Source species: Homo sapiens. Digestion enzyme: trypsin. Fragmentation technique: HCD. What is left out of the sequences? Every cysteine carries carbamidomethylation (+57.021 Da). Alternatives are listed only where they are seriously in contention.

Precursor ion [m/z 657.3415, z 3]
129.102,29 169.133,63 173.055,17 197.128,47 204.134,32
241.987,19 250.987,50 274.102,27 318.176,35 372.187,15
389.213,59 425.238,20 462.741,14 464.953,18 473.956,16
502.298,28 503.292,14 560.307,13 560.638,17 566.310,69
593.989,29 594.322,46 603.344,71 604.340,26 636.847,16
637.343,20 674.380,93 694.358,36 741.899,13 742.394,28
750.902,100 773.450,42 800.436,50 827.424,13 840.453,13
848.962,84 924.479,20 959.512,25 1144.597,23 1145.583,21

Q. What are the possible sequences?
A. GDTPVLDKGQGEVATIANGK (prob. 0.99)

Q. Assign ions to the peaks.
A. 129.102 (y1-H2O); 169.133 (PV-CO internal); 173.055 (b2); 197.128 (PV internal); 204.134 (y2); 274.102 (b3); 318.176 (y3); 372.187 (y4-NH3); 389.213 (y4); 425.238 (PVLD internal); 502.298 (y5); 566.310 (y17+++); 603.344 (y6); 636.847 (y13++); 637.343 (y13++ isotope); 674.380 (y7); 694.358 (y14++); 741.899 (y15-H2O++); 742.394 (y15-NH3++); 750.902 (y15++); 773.450 (y8); 800.436 (y16++); 840.453 (y17-NH3++); 848.962 (y17++); 959.512 (y10); 1144.597 (y12)